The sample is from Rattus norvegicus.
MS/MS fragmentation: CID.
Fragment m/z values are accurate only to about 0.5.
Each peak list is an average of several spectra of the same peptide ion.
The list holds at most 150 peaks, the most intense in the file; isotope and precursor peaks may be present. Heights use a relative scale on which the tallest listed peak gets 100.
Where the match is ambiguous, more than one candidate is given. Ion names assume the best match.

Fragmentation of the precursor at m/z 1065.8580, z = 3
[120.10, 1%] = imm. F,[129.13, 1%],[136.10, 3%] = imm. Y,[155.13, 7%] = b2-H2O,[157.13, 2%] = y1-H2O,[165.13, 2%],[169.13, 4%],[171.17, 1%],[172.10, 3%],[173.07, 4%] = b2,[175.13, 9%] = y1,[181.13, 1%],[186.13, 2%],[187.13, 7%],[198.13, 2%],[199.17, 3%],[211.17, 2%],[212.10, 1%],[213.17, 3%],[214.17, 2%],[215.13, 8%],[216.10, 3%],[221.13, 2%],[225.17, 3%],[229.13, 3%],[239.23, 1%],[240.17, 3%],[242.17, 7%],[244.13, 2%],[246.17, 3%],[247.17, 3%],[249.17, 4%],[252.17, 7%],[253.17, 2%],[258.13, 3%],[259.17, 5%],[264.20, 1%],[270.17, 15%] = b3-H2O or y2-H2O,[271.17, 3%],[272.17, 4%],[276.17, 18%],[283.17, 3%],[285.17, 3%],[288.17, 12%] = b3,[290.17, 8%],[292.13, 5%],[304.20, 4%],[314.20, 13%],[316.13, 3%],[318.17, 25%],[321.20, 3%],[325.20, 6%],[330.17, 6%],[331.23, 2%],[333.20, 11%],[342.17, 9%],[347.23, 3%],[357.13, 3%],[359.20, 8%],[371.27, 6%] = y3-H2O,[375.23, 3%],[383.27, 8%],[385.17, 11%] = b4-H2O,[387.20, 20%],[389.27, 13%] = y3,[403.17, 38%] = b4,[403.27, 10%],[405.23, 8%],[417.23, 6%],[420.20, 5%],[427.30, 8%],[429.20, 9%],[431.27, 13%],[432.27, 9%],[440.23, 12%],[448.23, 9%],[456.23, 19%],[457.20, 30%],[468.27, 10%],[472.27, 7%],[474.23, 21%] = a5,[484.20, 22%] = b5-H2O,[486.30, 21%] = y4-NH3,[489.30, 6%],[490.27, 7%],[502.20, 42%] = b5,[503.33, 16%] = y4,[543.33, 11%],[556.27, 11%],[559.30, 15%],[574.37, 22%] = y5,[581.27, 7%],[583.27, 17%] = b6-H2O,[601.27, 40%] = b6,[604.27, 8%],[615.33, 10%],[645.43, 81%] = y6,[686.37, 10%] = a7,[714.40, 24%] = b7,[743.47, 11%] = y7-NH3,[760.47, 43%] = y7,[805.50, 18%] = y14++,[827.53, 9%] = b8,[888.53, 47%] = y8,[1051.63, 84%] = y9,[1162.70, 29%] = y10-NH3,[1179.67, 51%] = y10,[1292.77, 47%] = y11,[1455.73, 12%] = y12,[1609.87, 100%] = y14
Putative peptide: DGDDVVILGVFQGVGDPGYLQYQDAANTLR (good, 95%)
Cleavages seen: 19 of 29